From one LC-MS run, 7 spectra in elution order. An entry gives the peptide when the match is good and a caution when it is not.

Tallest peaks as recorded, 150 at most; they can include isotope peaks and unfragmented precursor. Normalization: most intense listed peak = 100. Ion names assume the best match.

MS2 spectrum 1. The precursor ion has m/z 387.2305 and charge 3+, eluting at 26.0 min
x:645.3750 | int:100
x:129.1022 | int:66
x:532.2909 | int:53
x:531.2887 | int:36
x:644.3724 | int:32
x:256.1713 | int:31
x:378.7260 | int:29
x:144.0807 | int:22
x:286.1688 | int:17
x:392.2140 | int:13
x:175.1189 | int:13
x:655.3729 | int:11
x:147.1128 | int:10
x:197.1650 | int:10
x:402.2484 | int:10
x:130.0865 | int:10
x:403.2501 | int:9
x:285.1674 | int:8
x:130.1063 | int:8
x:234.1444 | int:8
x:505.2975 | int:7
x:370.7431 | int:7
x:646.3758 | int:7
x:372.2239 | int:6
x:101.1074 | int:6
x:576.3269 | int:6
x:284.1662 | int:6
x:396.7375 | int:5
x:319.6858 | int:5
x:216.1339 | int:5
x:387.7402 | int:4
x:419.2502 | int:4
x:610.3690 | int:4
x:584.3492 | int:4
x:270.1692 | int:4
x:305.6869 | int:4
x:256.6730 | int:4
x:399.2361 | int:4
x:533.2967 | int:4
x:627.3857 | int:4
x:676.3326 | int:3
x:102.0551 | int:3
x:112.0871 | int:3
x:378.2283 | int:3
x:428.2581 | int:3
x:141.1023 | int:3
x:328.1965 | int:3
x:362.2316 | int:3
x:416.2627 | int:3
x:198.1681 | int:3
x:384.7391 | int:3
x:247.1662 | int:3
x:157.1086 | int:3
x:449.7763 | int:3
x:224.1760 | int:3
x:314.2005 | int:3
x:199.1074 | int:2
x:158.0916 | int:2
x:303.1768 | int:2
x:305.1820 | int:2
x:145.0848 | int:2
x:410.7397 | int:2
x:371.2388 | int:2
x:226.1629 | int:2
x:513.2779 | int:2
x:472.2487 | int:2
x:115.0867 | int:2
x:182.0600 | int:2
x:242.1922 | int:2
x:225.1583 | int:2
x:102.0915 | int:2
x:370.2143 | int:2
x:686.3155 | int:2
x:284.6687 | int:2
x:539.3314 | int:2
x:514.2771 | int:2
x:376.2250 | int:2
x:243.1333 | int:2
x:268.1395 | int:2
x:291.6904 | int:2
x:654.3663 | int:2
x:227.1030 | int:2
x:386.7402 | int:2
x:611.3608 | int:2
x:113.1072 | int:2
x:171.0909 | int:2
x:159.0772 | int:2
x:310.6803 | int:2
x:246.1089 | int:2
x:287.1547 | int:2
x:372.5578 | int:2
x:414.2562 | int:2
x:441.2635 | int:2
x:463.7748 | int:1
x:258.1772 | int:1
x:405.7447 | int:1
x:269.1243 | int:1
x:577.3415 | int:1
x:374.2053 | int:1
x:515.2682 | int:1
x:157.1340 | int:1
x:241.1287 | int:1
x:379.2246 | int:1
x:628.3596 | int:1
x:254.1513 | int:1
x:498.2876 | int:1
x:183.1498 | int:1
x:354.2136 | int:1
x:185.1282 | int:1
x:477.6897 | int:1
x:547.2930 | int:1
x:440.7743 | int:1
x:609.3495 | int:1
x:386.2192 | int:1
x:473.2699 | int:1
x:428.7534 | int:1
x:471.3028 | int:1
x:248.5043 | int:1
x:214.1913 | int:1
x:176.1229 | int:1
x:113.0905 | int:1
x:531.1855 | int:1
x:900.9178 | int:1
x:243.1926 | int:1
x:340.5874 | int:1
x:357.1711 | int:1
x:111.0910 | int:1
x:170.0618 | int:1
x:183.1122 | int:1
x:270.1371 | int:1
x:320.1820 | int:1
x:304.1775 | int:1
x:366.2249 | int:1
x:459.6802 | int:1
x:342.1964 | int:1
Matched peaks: 101.11 [imm. K], 102.06 [imm. E], 112.09 [imm. R-17], 129.10 [y(1)-18], 130.09 [y(1)-17], 130.11 [y(1)-18 isotope], 147.11 [y(1)], 216.13 [y(2)-18], 234.14 [y(2)], 284.17 [b(4)-17^2+], 284.67 [b(4)-17^2+ isotope], 305.18 [y(3)], 319.69 [b(5)-17^2+], 328.20 [b(5)^2+], 371.24 [a(3)], 372.22 [y(7)-18^2+], 374.21 [y(4)-18], 376.23 [b(6)-17^2+], 384.74 [b(6)^2+], 392.21 [y(4)], 399.24 [b(3)], 419.25 [b(7)-18^2+], 428.26 [b(7)^2+], 463.77 [b(8)^2+], 498.29 [b(9)-18^2+], 505.30 [y(5)], 584.35 [b(4)]
Best candidate: RIEK[+57.0215]ALSASK 75%

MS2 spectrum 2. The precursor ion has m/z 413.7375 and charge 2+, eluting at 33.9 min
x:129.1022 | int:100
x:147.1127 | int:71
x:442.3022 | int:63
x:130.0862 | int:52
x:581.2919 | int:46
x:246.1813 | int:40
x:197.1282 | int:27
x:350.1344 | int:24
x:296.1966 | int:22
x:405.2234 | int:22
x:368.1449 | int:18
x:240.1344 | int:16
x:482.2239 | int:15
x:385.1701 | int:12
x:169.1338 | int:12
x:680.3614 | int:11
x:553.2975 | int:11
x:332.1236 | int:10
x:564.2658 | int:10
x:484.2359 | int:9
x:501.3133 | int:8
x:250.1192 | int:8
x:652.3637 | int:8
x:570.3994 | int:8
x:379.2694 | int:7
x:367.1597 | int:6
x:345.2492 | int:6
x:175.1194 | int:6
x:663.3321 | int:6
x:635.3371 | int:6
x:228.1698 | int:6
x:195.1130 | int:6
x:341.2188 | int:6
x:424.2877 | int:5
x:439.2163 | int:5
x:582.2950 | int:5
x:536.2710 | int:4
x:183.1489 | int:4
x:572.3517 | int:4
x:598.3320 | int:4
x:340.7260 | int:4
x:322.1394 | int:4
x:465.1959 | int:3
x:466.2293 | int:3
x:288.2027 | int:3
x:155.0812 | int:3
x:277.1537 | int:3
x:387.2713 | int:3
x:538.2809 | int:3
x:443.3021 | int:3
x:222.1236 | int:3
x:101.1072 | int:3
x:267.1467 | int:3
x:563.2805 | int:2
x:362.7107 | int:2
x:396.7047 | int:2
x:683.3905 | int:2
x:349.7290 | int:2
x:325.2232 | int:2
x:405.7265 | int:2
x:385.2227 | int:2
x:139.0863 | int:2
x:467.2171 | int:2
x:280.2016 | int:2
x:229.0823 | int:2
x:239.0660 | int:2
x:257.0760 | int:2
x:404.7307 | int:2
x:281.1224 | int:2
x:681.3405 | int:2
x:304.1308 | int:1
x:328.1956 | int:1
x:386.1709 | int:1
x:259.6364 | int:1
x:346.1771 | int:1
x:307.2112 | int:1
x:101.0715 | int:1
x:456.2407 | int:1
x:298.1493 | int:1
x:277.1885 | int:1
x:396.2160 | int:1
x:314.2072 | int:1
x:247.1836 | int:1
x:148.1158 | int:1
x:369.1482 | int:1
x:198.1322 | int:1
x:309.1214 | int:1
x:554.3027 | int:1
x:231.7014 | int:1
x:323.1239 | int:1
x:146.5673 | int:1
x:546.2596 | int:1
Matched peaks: 101.11 [imm. K], 129.10 [y(1)-18], 130.09 [y(1)-17], 147.11 [y(1)], 148.12 [y(1) isotope], 228.17 [y(2)-18], 246.18 [y(2)], 247.18 [y(2) isotope], 325.22 [y(3)-18], 341.22 [a(3)], 404.73 [precursor-18^2+], 405.22 [precursor-17^2+], 405.73 [precursor-17^2+ isotope], 466.23 [b(4)-18], 467.22 [b(4)-17], 484.24 [b(4)], 553.30 [a(5)], 554.30 [a(5) isotope], 563.28 [b(5)-18], 564.27 [b(5)-17], 581.29 [b(5)], 582.30 [b(5) isotope], 652.36 [a(6)], 663.33 [b(6)-17], 680.36 [b(6)]
Best candidate: [+27.9949]-IINDPVK 75%

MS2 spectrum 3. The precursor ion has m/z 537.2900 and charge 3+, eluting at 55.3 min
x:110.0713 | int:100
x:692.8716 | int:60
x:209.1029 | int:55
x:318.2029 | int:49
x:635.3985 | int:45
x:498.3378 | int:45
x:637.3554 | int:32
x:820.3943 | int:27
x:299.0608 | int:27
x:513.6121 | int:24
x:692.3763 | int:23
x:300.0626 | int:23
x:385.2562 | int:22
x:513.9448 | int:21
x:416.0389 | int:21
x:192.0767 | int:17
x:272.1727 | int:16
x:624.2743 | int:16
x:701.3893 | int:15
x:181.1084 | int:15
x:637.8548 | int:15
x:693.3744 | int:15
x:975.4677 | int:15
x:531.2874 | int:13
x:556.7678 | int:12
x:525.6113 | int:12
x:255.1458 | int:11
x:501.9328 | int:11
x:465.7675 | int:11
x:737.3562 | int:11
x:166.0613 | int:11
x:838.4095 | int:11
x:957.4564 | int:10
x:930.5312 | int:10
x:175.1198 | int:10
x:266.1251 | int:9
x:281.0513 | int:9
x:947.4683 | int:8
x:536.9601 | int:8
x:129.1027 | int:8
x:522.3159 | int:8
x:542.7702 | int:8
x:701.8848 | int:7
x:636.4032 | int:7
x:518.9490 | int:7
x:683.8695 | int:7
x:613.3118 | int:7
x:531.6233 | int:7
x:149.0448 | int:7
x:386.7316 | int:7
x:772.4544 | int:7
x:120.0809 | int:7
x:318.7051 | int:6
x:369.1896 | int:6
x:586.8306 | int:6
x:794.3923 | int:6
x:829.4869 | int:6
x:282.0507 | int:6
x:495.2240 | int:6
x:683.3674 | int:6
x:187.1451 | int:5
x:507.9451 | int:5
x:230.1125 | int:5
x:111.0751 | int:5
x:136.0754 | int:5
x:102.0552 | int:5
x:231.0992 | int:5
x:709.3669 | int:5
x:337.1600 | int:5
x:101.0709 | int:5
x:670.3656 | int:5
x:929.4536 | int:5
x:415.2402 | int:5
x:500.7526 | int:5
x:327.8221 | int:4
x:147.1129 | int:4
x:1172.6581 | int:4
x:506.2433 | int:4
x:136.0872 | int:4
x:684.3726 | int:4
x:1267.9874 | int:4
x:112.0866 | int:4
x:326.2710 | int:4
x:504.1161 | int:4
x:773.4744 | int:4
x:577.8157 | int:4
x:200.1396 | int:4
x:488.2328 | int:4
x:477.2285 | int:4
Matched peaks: 101.07 [imm. Q], 110.07 [imm. H], 111.08 [imm. H isotope], 112.09 [imm. R-17], 175.12 [y(1)], 181.11 [a(2)], 209.10 [b(2)], 230.11 [int QT], 255.15 [y(2)-17], 266.13 [int HQ], 272.17 [y(2)], 318.20 [y(5)^2+], 318.71 [y(5)^2+ isotope], 337.16 [b(3)], 369.19 [b(6)^2+], 385.26 [y(3)], 386.73 [y(6)^2+], 488.23 [b(8)^2+], 498.34 [y(4)], 513.61 [y(12)^3+], 513.94 [y(12)^3+ isotope], 531.29 [precursor-18^3+], 531.62 [precursor-18^3+ isotope], 556.77 [b(9)^2+], 577.82 [y(9)-18^2+], 586.83 [y(9)^2+], 613.31 [b(10)^2+], 624.27 [b(5)], 635.40 [y(5)], 636.40 [y(5) isotope], 637.36 [y(10)^2+], 637.85 [y(10)^2+ isotope], 692.38 [y(11)-18^2+], 692.87 [y(11)-17^2+], 693.37 [y(11)-17^2+ isotope], 701.39 [y(11)^2+], 701.88 [y(11)^2+ isotope], 709.37 [b(12)-18^2+], 737.36 [b(6)], 772.45 [y(6)], 820.39 [b(7)-18], 838.41 [b(7)], 947.47 [a(8)], 957.46 [b(8)-18], 975.47 [b(8)], 1172.66 [y(9)]
Best candidate: AHQTE[+57.0215]LTHHLLPR 55% / AHQTELTH[+57.0215]HLLPR 15%
Too few site-determining ions to place the modification firmly.

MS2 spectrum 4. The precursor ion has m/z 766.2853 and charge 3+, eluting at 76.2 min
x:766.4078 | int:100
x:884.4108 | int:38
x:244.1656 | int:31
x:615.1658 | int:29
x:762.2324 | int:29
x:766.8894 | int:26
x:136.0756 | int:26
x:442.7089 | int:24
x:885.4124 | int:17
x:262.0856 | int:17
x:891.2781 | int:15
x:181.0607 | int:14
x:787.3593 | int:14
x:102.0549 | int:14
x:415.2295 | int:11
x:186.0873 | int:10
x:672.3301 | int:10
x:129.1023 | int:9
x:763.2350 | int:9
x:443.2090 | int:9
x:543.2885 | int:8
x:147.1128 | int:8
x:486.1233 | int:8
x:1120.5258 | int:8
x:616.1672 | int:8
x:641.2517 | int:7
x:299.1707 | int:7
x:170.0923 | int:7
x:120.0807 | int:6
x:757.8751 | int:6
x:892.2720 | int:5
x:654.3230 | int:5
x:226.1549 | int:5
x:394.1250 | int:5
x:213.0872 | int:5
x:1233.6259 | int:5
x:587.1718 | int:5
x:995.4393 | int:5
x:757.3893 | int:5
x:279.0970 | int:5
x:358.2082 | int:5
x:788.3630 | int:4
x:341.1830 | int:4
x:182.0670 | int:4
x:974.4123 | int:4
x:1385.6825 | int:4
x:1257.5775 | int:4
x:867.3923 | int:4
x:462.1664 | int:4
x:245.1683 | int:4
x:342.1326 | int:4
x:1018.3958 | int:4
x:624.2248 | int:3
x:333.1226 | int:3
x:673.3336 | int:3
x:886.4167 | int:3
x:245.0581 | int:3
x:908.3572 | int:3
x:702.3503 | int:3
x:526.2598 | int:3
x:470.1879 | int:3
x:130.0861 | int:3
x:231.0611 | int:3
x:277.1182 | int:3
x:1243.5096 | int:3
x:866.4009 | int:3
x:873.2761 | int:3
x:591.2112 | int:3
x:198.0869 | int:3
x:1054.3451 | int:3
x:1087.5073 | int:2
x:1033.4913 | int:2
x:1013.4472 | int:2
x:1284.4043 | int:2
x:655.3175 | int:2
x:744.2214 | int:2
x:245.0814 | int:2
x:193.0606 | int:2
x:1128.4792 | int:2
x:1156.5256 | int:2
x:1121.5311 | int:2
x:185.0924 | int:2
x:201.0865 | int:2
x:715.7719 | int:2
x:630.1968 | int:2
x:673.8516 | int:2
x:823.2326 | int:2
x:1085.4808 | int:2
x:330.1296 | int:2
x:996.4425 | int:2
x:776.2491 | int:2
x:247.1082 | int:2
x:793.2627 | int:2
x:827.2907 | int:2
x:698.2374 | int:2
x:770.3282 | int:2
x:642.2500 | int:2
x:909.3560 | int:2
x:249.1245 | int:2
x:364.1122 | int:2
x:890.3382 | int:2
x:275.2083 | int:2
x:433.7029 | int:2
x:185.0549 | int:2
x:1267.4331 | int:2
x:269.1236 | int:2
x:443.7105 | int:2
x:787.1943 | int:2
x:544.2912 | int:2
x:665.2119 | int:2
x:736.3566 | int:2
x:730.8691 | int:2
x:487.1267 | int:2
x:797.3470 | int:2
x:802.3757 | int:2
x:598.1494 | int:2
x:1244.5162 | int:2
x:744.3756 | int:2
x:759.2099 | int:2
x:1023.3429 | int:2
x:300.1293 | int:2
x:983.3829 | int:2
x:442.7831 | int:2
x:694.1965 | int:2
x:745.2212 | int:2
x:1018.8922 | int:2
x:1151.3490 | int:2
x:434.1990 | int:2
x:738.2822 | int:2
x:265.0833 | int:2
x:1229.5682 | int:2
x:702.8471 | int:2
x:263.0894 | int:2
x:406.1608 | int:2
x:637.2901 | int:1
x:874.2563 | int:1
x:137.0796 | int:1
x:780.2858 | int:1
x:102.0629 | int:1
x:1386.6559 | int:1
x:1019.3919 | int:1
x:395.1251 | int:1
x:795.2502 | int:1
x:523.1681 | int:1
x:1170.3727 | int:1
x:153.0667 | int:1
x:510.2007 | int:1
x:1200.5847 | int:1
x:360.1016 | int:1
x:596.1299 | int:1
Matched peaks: 102.05 [imm. E], 120.08 [imm. F], 129.10 [y(1)-18], 130.09 [y(1)-17], 136.08 [imm. Y], 137.08 [imm. Y isotope], 147.11 [y(1)], 185.09 [int PD-28], 186.09 [int QG], 198.09 [b(2)-64], 201.09 [int AE], 213.09 [int PD], 226.15 [y(2)-18], 231.06 [int DD], 244.17 [y(2)], 245.06 [b(2)-17], 245.17 [y(2) isotope], 249.12 [int EF-28], 262.09 [b(2)], 263.09 [b(2) isotope], 269.12 [b(3)-64], 277.12 [int EF], 279.10 [int YD], 300.13 [int QGN], 330.13 [int AEE], 333.12 [b(3)], 341.18 [y(3)-17], 342.13 [int DEP], 358.21 [y(3)], 360.10 [int DDE], 394.13 [int YDD], 395.13 [int YDD isotope], 406.16 [int EEF], 415.23 [y(4)], 433.70 [y(8)-18^2+], 434.20 [y(8)-17^2+], 442.71 [y(8)^2+], 443.21 [y(8)^2+ isotope], 443.71 [y(8)^2+ 2nd isotope], 462.17 [b(4)], 470.19 [int PDEQ], 523.17 [int YDDE], 526.26 [y(5)-17], 543.29 [y(5)], 544.29 [y(5) isotope], 591.21 [b(5)], 641.25 [int PDEQGN], 642.25 [int PDEQGN isotope], 654.32 [y(6)-18], 672.33 [y(6)], 673.33 [y(6) isotope], 738.28 [b(6)], 770.33 [y(7)-17], 780.29 [y(13)^2+], 787.36 [y(7)], 788.36 [y(7) isotope], 866.40 [y(8)-18], 867.39 [y(8)-17], 874.26 [b(7)-17], 884.41 [y(8)], 885.41 [y(8) isotope], 886.42 [y(8) 2nd isotope], 891.28 [b(7)], 995.44 [y(9)-18], 996.44 [y(9)-18 isotope], 1013.45 [y(9)], 1054.35 [b(8)], 1128.48 [y(10)], 1151.35 [b(9)-18], 1243.51 [y(11)], 1244.52 [y(11) isotope], 1284.40 [b(10)]
Best candidate: NM[+15.9949]AEEFEYDDEPDEQGNPK, carrying an aluminium ion in place of three protons (+23.958 Da) at an undetermined site 90%
Species: Saccharomyces cerevisiae

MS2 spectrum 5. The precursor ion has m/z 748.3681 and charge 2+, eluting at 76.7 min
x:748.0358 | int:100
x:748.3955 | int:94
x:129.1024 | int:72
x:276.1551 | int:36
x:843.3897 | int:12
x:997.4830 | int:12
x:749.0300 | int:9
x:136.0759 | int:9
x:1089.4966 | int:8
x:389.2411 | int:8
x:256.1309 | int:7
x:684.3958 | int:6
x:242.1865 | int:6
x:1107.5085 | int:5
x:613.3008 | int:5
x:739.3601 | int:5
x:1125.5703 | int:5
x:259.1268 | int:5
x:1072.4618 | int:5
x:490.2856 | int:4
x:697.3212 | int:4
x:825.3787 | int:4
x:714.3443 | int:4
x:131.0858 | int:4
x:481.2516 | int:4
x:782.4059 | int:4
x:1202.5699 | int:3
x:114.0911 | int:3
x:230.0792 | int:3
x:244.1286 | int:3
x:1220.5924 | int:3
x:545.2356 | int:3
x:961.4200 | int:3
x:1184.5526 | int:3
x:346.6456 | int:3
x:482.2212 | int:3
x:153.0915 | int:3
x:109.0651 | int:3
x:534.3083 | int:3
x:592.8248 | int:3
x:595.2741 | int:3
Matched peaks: 114.09 [a(1)], 136.08 [imm. Y], 230.08 [int ND], 242.19 [int LK], 244.13 [int DK], 256.13 [b(2)], 259.13 [y(2)-17], 276.16 [y(2)], 389.24 [y(3)], 481.25 [b(4)-18], 482.22 [b(4)-17], 490.29 [y(4)], 545.24 [b(9)-18^2+], 595.27 [b(5)-18], 613.30 [b(5)], 697.32 [b(6)-17], 714.34 [b(6)], 739.36 [precursor-18^2+], 782.41 [y(6)], 825.38 [b(7)-18], 843.39 [b(7)], 997.48 [y(8)], 1089.50 [b(9)-18], 1107.51 [b(9)], 1125.57 [y(9)], 1202.57 [b(10)-18], 1220.59 [b(10)]
Best candidate: [+27.9949]-INDKNTEYTLKE 85%
Calculated monoisotopic mass: 1494.7202 Da
Backbone bonds with an ion: 9 of 11
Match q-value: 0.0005
Species: Saccharomyces cerevisiae

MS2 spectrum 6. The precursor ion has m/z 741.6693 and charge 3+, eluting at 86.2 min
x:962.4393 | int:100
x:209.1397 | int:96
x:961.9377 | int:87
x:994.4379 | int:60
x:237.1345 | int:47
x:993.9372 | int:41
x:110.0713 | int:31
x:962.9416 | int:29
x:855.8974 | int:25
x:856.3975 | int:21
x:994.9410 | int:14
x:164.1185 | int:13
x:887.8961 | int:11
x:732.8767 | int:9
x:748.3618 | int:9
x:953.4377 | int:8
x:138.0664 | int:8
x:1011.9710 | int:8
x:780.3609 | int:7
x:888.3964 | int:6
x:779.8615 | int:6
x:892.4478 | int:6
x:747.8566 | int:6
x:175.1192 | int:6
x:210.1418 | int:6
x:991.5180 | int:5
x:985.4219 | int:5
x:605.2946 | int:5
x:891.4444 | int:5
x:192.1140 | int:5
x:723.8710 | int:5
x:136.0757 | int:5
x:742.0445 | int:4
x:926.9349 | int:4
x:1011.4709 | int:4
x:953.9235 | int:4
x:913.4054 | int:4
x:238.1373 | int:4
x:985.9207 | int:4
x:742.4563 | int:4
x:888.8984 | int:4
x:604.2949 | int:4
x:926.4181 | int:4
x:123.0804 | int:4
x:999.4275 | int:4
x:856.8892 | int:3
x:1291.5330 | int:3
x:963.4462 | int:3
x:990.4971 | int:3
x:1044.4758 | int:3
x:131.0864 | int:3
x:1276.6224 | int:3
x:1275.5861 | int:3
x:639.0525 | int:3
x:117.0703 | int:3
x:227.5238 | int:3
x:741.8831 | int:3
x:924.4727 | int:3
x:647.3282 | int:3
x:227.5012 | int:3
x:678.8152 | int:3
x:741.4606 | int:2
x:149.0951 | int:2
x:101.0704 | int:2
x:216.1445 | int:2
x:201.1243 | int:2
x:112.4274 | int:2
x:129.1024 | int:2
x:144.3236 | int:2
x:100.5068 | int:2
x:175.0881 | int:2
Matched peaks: 110.07 [imm. H], 136.08 [imm. Y], 175.12 [y(1)], 209.14 [a(2)], 210.14 [a(2) isotope], 237.13 [b(2)], 238.14 [b(2) isotope], 779.86 [y(11)^2+], 780.36 [y(11)^2+ isotope], 887.90 [y(13)^2+], 888.40 [y(13)^2+ isotope], 888.90 [y(13)^2+ 2nd isotope], 985.42 [y(15)-17^2+], 985.92 [y(15)-17^2+ isotope], 993.94 [y(15)^2+], 994.44 [y(15)^2+ isotope], 994.94 [y(15)^2+ 2nd isotope], 1275.59 [y(9)]
Best candidate: HVPDSEWPRDYEFM[+31.9898]NIR 35%

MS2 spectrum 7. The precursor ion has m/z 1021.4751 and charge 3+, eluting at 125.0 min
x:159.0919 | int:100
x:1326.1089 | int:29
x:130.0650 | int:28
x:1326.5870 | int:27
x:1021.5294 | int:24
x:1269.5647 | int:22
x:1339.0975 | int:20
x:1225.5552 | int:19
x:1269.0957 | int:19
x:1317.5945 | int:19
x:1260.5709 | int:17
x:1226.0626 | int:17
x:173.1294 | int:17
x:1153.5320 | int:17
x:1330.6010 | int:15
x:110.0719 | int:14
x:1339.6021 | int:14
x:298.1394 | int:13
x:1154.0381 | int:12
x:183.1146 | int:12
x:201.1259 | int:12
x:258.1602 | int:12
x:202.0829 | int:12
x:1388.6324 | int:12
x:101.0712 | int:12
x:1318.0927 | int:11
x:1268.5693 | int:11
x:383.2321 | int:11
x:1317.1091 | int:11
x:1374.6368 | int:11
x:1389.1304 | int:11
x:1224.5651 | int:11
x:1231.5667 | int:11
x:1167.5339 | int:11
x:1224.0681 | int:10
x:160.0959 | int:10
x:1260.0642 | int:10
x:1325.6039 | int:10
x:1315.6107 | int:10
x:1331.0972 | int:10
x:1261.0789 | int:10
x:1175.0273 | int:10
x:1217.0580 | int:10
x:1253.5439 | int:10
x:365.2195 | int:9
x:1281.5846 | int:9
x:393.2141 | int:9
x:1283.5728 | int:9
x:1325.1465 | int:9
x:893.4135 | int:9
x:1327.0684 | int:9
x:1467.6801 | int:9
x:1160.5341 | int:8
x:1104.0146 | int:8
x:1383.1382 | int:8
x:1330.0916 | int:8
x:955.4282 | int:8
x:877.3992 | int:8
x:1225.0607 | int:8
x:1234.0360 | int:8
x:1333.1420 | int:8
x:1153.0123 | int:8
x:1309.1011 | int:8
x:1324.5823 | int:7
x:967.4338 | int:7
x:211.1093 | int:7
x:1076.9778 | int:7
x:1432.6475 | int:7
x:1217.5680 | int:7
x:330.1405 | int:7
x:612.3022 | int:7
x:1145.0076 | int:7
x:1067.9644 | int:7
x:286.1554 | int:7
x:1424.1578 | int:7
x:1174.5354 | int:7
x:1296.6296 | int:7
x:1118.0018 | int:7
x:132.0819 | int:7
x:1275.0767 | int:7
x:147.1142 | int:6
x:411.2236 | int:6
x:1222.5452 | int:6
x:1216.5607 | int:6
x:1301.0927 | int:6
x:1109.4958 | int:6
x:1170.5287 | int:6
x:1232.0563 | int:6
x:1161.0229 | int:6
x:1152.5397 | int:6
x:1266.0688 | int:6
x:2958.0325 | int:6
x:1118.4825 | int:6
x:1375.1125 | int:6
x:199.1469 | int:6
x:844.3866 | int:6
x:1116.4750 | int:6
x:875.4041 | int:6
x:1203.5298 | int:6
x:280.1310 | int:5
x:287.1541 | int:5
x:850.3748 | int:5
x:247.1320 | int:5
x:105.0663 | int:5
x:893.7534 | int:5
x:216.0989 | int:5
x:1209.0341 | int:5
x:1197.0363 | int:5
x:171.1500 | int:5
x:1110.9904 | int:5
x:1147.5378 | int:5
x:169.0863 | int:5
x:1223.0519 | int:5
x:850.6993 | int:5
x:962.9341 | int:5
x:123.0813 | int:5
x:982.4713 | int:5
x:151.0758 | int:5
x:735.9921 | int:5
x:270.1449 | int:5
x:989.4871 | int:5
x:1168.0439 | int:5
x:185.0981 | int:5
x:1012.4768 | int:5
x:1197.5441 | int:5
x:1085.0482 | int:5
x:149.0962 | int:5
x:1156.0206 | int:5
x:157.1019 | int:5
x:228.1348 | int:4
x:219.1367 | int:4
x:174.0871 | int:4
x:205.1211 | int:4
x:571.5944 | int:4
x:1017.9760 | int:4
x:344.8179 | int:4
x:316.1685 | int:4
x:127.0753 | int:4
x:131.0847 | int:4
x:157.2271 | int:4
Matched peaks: 110.07 [imm. H], 147.11 [y(1)], 173.13 [a(2)], 183.11 [b(2)-18], 201.13 [b(2)], 393.21 [y(3)-18], 411.22 [y(3)], 989.49 [b(9)], 1167.53 [y(19)^2+], 1168.04 [y(19)^2+ isotope], 1203.53 [b(21)-18^2+], 1224.07 [y(20)^2+], 1224.57 [y(20)^2+ isotope], 1225.06 [y(20)^2+ 2nd isotope], 1225.56 [y(10)-17], 1260.06 [b(22)-18^2+], 1260.57 [b(22)-18^2+ isotope], 1261.08 [b(22)-18^2+ 2nd isotope], 1269.10 [b(22)^2+], 1317.11 [b(23)-18^2+], 1317.59 [b(23)-17^2+], 1318.09 [b(23)-17^2+ isotope], 1325.60 [y(22)-17^2+], 1326.11 [b(23)^2+]
Best candidate: SLGHGYLNFEDKEEAEKAM[+15.9949]EELNYTK with an M+1 precursor 60%

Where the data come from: The biological source of the sample is Saccharomyces cerevisiae. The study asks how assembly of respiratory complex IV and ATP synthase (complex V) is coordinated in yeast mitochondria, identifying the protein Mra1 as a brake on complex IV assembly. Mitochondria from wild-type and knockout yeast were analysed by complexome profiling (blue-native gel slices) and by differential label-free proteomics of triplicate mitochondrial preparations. Mitochondria solubilised in digitonin for blue-native PAGE slices, or in Laemmli buffer for SDS-PAGE sections; in-gel tryptic digestion; nano-LC C18 reversed phase; Orbitrap Exploris 480, positive mode, data-dependent HCD MS/MS, label-free. The sample: material: mitochondria. Enzyme: trypsin. Source instrument: Orbitrap Exploris 480.